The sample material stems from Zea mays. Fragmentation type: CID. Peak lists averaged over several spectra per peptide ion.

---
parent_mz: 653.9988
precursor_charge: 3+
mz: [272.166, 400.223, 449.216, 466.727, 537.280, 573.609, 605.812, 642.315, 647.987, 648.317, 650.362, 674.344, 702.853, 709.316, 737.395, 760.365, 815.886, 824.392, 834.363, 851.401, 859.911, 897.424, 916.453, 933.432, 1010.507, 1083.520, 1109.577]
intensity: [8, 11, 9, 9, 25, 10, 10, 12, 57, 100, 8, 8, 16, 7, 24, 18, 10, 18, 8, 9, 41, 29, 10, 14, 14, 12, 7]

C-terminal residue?
R (arginine).

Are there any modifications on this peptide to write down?
Affirmative: carbamidomethylation on C11.

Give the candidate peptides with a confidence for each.
QLAQDGHTVIC[Carbamidomethyl]SIHQPR (almost certain, 99%)

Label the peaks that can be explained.
y2+ at 272.166; y3+ at 400.223; y4+ at 537.280; y5+ at 650.362; y6+ at 737.395; y7+ at 897.424; y7++ at 449.216; y8+ at 1010.507; y9+ at 1109.577; y10++ at 605.812; y11++ at 674.344; y12++ at 702.853; y13++ at 760.365; y14++ at 824.392; y15++ at 859.911; y15+++ at 573.609; y16++ at 916.453; y14-NH3++ at 815.886; b8-NH3+ at 834.363; b9-NH3+ at 933.432; b9-H2O++ at 466.727; precursor-H2O+++ at 647.987; precursor-NH3+++ at 648.317